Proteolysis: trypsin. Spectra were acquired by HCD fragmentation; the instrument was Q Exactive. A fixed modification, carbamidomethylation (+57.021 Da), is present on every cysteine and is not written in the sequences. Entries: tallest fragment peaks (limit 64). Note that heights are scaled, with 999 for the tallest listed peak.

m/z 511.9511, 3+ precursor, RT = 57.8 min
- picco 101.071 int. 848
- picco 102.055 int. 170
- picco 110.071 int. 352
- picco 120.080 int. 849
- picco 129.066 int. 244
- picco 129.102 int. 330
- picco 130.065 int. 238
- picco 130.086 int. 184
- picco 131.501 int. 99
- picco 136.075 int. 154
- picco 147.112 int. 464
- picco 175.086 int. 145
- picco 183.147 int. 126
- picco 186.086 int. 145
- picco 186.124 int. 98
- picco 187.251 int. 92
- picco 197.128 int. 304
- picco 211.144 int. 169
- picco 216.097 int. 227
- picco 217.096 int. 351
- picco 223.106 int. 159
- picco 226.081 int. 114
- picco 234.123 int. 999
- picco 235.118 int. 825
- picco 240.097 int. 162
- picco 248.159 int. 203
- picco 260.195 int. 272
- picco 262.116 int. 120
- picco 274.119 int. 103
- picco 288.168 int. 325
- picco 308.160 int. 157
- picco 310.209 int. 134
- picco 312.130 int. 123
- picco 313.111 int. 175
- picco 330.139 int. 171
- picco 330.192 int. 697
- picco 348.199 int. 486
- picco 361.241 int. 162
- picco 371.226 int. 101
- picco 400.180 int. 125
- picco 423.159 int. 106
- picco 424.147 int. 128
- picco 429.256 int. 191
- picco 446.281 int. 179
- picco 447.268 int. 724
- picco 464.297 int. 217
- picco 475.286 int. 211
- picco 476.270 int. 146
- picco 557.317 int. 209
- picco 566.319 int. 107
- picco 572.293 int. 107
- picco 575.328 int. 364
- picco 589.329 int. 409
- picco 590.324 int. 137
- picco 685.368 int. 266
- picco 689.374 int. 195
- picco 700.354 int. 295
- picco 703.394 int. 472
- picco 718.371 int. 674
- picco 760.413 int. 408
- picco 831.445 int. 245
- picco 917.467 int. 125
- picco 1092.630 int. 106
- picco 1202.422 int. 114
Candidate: HPLVQQIENSQLK
Reliability: confident
PTMs: none; Molecular formula: C67H112N20O21; Mass error: +0.2 ppm; Explained intensity: 58%; Backbone bonds with an ion: 10 of 12; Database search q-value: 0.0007
What each peak is:
147.112 → y1
260.195 → y2
475.286 → y4
589.329 → y5
718.371 → y6
831.445 → y7
235.118 → b2
348.199 → b3
447.268 → b4
575.328 → b5
288.168 → b5 2+
703.394 → b6
129.102 → y1-H2O
130.086 → y1-NH3
371.226 → y3-NH3
700.354 → y6-H2O
330.192 → b3-H2O
429.256 → b4-H2O
557.317 → b5-H2O
685.368 → b6-H2O
183.147 → PL-CO internal
211.144 → PL internal
216.097 → SQ internal
310.209 → PLV internal
312.130 → NSQ-H2O internal
330.139 → NSQ internal
101.071 → Q immonium
102.055 → E immonium
110.071 → H immonium